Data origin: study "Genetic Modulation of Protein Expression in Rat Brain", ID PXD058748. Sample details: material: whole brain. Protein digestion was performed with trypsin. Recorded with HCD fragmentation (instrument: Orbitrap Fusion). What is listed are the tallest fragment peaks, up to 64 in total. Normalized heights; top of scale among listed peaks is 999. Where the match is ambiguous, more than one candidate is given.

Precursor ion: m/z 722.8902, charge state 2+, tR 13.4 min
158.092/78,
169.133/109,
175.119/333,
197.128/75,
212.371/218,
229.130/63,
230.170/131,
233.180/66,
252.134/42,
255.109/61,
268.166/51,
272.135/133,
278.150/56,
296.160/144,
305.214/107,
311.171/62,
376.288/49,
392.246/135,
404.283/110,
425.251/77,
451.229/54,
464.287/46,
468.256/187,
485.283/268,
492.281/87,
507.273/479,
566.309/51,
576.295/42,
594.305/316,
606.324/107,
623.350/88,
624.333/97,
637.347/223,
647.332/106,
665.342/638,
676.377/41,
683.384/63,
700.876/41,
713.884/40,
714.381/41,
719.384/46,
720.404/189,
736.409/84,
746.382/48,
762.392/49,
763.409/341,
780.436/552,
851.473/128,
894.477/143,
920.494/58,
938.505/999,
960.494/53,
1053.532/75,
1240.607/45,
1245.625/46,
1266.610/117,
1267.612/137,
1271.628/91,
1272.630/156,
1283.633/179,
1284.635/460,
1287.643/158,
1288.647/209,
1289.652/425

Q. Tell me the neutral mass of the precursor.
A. By the relation M = (m/z − 1.00728) × 2, M is 1443.766 Da.

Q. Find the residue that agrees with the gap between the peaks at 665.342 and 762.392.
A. It works out to 97.050, which fits proline (P) (residue mass 97.053).

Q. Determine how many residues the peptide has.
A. Residue count: 11.

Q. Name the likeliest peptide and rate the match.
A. {"(+304.21)-SDSAPPTPVNR": 0.99}

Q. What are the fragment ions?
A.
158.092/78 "y1-17",
169.133/109 "internal PV-28",
175.119/333 "y1",
197.128/75 "internal PV",
212.371/218 "unassigned",
229.130/63 "unassigned",
230.170/131 "unassigned",
233.180/66 "unassigned",
252.134/42 "unassigned",
255.109/61 "unassigned",
268.166/51 "unassigned",
272.135/133 "y2-17",
278.150/56 "internal PPT-18",
296.160/144 "internal PPT",
305.214/107 "cleaved tag",
311.171/62 "internal PVN",
376.288/49 "unassigned",
392.246/135 "b1",
404.283/110 "unassigned",
425.251/77 "unassigned",
451.229/54 "unassigned",
464.287/46 "unassigned",
468.256/187 "y4-17",
485.283/268 "y4",
492.281/87 "internal PPTPV",
507.273/479 "b2",
566.309/51 "a3",
576.295/42 "b3-18",
594.305/316 "b3",
606.324/107 "internal PPTPVN",
623.350/88 "unassigned",
624.333/97 "unassigned",
637.347/223 "a4",
647.332/106 "b4-18",
665.342/638 "b4",
676.377/41 "unassigned",
683.384/63 "y6",
700.876/41 "unassigned",
713.884/40 "parent-18(2+)",
714.381/41 "parent-17(2+)",
719.384/46 "unassigned",
720.404/189 "unassigned",
736.409/84 "unassigned",
746.382/48 "unassigned",
762.392/49 "b5",
763.409/341 "y7-17",
780.436/552 "y7",
851.473/128 "y8",
894.477/143 "unassigned",
920.494/58 "y9-18",
938.505/999 "y9",
960.494/53 "b7",
1053.532/75 "y10",
1240.607/45 "unassigned",
1245.625/46 "unassigned",
1266.610/117 "unassigned",
1267.612/137 "unassigned",
1271.628/91 "unassigned",
1272.630/156 "unassigned",
1283.633/179 "unassigned",
1284.635/460 "unassigned",
1287.643/158 "unassigned",
1288.647/209 "unassigned",
1289.652/425 "unassigned"

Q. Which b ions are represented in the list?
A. b1, b2, b3, b4, b5 and b7.

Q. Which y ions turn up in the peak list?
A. y1, y4, y6, y7, y8, y9 and y10.

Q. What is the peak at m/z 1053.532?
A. m/z 1053.532 represents y10, namely the last 10 residues (DSAPPTPVNR), charge 1+.

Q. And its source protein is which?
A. Ral GTPase-activating protein subunit beta (Ralgapb, P86410), residues 357 to 367.